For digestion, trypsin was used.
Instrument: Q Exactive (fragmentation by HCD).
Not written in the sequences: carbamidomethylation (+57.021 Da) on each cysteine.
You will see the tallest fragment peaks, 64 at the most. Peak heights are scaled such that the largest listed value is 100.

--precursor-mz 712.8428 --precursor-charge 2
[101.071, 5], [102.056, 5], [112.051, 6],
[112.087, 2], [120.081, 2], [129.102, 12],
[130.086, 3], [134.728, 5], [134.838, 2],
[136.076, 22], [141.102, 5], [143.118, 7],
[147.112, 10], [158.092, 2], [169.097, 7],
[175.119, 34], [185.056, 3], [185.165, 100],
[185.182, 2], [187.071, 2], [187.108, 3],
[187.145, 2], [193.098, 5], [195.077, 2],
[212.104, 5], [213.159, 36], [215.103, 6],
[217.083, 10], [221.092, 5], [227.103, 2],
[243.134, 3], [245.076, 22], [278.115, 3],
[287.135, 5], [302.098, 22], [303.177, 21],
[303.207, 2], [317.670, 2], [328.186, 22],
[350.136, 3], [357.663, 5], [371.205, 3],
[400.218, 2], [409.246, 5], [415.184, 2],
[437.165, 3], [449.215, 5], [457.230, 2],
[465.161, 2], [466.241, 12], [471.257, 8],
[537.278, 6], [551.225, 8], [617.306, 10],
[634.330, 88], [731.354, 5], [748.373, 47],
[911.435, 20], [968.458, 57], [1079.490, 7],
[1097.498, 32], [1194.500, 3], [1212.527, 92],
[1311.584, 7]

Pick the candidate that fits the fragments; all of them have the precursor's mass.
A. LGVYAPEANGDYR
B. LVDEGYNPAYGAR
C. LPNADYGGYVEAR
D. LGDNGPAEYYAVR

Choose B, LVDEGYNPAYGAR.

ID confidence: 0.99
Peaks accounted for:
y1 +R 175.119
y3 +GA 303.177
y4 +Y 466.241
y5 +A 537.278
y6 +P 634.330
y6²⁺ 317.670
y7 +N 748.373
y8 +Y 911.435
y9 +G 968.458
y10 +E 1097.498
y11 +D 1212.527
y12 +V 1311.584
b2 +LV 213.159
b3 +D 328.186
b4 +E 457.230
y1-NH3 158.092
y4-NH3 449.215
y6-NH3 617.306
y7-NH3 731.354
y10-H2O 1079.490
a2 185.165
PA-CO internal 141.102
PA internal 169.097
EG internal 187.071
VD-CO internal 187.108
GY-CO internal 193.098
NP internal 212.104
VD internal 215.103
DE-CO internal 217.083
GY internal 221.092
DE internal 245.076
YN internal 278.115
DEG internal 302.098
EGY internal 350.136
DEGY internal 465.161
immonium E 102.056
immonium R-NH3 112.087
immonium Y 136.076